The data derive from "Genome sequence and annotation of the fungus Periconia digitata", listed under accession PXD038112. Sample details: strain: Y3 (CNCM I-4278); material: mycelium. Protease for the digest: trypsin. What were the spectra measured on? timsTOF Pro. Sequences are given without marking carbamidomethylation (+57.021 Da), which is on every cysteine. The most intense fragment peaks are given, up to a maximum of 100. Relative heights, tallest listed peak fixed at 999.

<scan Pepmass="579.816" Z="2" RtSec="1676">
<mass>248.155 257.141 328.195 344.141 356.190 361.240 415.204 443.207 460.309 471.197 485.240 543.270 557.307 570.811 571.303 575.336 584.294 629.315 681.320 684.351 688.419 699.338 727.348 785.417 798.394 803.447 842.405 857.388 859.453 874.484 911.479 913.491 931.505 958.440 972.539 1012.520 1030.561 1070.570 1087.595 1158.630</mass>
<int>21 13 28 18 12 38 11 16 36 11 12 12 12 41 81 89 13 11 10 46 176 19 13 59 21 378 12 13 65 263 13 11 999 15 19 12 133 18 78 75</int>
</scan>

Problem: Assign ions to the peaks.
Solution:
248.155,y2
361.240,y3
460.309,y4
575.336,y5
688.419,y6
803.447,y7
874.484,y8
931.505,y9
1030.561,y10
1087.595,y11
356.190,b5
584.294,b7
798.394,b9
911.479,b10
1012.520,b11
913.491,y9-H2O
1070.570,y11-NH3
681.320,b8-H2O
328.195,a5
570.811,prec-H2O 2+
571.303,prec-NH3 2+
1158.630,prec
344.141,internal DID
443.207,internal DIDV

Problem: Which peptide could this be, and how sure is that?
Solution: AGVGADIDVLTK
Match confidence: firm
Other possibilities: none